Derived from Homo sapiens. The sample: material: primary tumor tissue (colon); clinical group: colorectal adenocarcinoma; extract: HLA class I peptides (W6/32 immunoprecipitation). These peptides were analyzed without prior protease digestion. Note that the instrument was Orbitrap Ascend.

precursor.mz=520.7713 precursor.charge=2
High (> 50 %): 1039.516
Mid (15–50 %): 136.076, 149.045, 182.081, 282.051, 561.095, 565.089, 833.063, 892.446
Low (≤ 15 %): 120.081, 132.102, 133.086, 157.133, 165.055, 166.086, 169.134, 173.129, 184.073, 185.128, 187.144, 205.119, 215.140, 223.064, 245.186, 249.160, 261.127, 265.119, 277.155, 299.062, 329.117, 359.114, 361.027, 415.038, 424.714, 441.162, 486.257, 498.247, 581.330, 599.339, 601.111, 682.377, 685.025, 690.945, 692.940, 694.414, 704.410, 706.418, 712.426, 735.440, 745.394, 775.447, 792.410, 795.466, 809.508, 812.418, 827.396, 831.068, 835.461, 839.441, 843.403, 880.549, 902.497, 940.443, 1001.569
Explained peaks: 182.08 y1 +Y; 329.12 y2 +M[Oxidation]; 185.13 b2 +LA; 599.34 b6; 712.43 b7 +L; 265.12 y2-CH4SO; 792.41 y7-CH4SO; 581.33 b6-H2O; 694.41 b7-H2O; 795.47 b8-CH4SO; 157.13 a2; 136.08 immonium Y
Proposed peptide: LALETALM[Oxidation]Y (high)
PTMs: oxidation on M8
Formula: C47H77N9O15S
Backbone bonds with an ion: 4 of 8
Source protein: Coagulation factor XIII A chain (F13A1, P00488)